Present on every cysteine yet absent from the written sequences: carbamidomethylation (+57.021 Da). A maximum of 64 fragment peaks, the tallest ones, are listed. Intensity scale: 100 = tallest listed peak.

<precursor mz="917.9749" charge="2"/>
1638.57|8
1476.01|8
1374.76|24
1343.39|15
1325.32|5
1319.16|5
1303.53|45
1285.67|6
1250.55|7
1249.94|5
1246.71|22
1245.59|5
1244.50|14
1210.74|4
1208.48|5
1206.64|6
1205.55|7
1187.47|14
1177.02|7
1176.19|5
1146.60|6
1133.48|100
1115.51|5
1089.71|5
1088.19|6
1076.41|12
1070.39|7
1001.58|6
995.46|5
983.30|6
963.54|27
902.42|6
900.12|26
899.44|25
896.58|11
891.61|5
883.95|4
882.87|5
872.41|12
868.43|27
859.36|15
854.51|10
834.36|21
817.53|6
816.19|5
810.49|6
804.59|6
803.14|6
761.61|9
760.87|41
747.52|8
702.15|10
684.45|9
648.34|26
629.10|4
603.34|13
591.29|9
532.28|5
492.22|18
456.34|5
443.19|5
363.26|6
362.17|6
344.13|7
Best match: VPYTAGIGLESVGVETDK [0.99]
PTMs: none; Elemental formula: C81H131N19O29; Calculated mass: 1833.9360 Da; Mass error: -0.4 ppm; Matched intensity: 62%; Cleavages seen: 13 of 17; Taxon: Oryza sativa; Observed mass: 1833.935 Da
Fragment assignments: 443.19 (b4-H2O); 492.22 (y4); 532.28 (b5); 591.29 (y5); 648.34 (y6); 684.45 (b7-H2O); 702.15 (b7); 747.52 (y7); 816.19 (y8-H2O); 834.36 (y8); 854.51 (b9-H2O); 859.36 (y17-H2O++); 868.43 (y17++); 872.41 (b9); 963.54 (y9); 983.30 (b10-H2O); 1001.58 (b10); 1070.39 (b11-H2O); 1076.41 (y10); 1115.51 (y11-H2O); 1133.48 (y11); 1187.47 (b12); 1244.50 (b13); 1245.59 (b13 M+1); 1246.71 (y12); 1285.67 (y13-H2O); 1303.53 (y13); 1374.76 (y14); 1638.57 (y16)

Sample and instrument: Organism(s): Oryza sativa. Conditions of this sample: material: undifferentiated cultured cells; extract: tryptic digest. Proteolytic enzyme: trypsin. Analysis was carried out on LTQ Orbitrap. The fragment scans are low resolution (about ±0.5 m/z).